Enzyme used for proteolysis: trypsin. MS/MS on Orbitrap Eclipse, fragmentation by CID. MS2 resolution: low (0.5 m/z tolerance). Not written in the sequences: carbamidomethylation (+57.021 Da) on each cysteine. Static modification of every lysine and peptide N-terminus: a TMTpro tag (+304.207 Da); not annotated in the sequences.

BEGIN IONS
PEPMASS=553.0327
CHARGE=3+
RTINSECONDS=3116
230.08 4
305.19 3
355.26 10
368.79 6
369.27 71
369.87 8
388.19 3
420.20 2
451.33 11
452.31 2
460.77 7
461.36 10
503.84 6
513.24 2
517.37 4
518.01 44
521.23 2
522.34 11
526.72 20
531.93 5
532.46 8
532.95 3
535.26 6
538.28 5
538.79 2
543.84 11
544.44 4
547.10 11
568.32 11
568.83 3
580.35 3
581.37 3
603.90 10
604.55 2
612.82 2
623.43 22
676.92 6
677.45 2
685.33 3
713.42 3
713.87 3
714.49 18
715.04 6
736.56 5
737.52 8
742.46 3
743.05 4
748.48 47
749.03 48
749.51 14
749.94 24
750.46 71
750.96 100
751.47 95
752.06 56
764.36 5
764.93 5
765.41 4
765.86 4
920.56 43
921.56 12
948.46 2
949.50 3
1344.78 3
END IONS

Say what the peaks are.
y4++ = 368.79, y1 = 451.33, y1 M+1 = 452.31, y6++ = 460.77, b4++ = 518.01, y2 = 522.34, p-H2O+++ = 547.10, b5++ = 568.32, b6++ = 603.90, y3 = 623.43, y4 = 736.56, b1 = 737.52, y6 = 920.56

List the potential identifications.
KPSITAK
Confidence in the match: 98%
Could also be: none found

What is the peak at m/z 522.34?
m/z: 522.34 | Ion: y2 | Description: the last 2 residues (AK), charge 1+

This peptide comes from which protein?
D-alanyl-D-alanine carboxypeptidase (KY5_4136c, A0A291QCF1), residues 38 to 44.